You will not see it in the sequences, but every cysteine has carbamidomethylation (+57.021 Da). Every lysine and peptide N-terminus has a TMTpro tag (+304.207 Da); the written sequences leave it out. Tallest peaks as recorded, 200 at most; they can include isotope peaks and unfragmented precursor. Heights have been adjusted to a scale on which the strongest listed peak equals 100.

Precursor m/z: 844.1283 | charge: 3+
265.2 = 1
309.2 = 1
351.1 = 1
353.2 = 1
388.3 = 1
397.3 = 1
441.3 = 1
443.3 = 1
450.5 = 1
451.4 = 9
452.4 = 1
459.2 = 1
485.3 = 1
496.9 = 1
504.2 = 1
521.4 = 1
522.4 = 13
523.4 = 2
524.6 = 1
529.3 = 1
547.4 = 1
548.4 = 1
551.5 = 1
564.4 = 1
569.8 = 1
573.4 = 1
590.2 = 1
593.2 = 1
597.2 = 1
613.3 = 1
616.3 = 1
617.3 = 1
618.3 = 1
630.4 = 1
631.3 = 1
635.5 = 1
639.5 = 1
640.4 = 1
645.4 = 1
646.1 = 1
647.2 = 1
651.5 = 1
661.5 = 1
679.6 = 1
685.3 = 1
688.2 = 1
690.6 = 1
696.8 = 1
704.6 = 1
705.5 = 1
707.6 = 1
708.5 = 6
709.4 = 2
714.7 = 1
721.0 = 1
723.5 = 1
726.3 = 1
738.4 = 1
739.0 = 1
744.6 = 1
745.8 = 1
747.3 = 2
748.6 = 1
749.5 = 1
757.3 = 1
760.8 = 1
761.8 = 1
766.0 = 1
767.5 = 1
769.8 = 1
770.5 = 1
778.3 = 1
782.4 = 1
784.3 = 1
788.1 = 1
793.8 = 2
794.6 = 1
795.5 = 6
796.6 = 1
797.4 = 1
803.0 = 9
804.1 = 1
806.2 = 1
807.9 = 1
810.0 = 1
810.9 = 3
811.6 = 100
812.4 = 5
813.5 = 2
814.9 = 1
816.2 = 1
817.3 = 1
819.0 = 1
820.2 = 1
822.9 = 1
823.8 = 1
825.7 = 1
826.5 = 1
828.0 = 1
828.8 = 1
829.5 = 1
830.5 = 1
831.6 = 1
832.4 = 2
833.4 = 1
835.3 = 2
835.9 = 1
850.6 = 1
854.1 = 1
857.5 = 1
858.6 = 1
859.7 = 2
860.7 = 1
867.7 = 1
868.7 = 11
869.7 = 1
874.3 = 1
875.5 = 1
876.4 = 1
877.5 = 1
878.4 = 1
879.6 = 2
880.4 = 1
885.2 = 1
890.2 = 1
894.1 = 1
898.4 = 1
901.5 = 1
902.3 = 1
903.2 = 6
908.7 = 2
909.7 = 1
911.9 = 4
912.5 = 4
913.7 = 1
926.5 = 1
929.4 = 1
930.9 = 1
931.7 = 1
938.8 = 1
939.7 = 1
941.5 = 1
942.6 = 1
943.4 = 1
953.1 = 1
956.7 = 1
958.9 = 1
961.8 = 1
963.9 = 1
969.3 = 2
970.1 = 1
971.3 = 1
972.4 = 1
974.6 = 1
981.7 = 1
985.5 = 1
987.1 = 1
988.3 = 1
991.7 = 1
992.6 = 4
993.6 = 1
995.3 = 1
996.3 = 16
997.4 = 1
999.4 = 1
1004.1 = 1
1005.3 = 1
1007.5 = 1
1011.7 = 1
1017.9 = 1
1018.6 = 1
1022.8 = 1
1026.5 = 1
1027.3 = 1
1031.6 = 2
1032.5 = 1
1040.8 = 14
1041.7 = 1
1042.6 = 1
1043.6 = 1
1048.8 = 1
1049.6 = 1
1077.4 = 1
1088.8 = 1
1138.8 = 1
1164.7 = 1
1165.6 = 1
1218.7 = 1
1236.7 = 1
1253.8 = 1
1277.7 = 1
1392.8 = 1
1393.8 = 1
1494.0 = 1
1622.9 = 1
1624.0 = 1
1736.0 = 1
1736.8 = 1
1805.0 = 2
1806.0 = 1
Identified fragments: 451.4 = y1; 452.4 = y1 13C; 522.4 = y2; 523.4 = y2 13C; 708.5 = y3; 747.3 = b12²⁺; 795.5 = y4; 796.6 = y4 13C; 803.0 = b13-H2O²⁺; 811.6 = b13²⁺; 859.7 = b14-H2O²⁺; 868.7 = b14²⁺; 992.6 = b7; 993.6 = b7 13C; 996.3 = b16-H2O²⁺; 1040.8 = b17²⁺
Shortlist:
  STSEGLLGDLDTEISWAK 0.99
PTMs: only the fixed ones; Elemental formula: C99[13C]14H182N22[15N]4O38; Precursor mass error: +6.8 ppm; Share of listed intensity explained: 60%; Bonds covered: 7 of 17; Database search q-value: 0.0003; Taxon: Homo sapiens

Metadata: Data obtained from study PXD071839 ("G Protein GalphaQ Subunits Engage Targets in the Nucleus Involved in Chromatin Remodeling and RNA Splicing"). The sample was prepared from Homo sapiens. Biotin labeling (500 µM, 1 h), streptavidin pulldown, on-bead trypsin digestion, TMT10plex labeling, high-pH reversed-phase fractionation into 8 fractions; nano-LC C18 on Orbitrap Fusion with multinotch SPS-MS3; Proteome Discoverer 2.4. Sample details: strain: HEK293A; material: cells; extract: streptavidin pulldown of biotinylated proteins; multiplexed conditions: Galphaq(Q209L)-TurboID, Galphaq(wild type)-TurboID, TurboID-CaaX control. Digestion was done with trypsin. Fragment spectra were generated by CID and measured on Orbitrap Fusion. Fragment masses are of low resolution, good to about 0.5 m/z.